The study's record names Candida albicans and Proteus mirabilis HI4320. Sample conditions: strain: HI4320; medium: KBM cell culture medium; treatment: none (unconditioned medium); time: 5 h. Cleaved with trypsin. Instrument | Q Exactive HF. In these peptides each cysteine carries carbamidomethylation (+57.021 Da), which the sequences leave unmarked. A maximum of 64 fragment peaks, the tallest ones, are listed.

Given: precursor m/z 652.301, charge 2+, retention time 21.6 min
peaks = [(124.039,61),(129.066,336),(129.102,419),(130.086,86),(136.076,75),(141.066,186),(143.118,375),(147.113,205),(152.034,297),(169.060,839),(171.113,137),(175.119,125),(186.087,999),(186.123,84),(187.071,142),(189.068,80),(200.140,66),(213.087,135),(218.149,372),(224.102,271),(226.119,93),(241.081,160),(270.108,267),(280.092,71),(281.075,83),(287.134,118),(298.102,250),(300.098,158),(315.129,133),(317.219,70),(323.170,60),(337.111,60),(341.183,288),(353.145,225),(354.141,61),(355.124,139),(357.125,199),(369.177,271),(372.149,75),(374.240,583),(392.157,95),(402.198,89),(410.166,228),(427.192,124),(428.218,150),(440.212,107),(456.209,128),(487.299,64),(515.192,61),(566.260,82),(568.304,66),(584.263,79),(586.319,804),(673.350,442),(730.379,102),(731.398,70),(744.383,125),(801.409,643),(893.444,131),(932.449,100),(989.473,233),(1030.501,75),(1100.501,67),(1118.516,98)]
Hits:
* GQEGMGASPDGVAK (confidence 99%)
Theoretical neutral mass: 1302.5874 Da
Bonds covered: 11 of 13
Organism: Proteus mirabilis
Measured neutral mass: 1302.587 Da
Interpreted peaks: 129.066 = internal-GA; 129.102 = y1-18; 130.086 = y1-17; 143.118 = internal-VA-28; 147.113 = y1; 169.060 = b2-17; 171.113 = internal-VA; 186.087 = b2; 187.071 = internal-EG; 189.068 = internal-GM; 200.140 = y2-18; 213.087 = internal-PD; 218.149 = y2; 270.108 = internal-PDG; 287.134 = a3; 298.102 = b3-17; 315.129 = b3; 317.219 = y3; 354.141 = b4-18; 355.124 = b4-17; 369.177 = internal-PDGV; 372.149 = b4; 374.240 = y4; 440.212 = internal-PDGVA; 568.304 = y6-18; 586.319 = y6; 673.350 = y7; 744.383 = y8; 801.409 = y9; 932.449 = y10; 989.473 = y11; 1100.501 = y12-18; 1118.516 = y12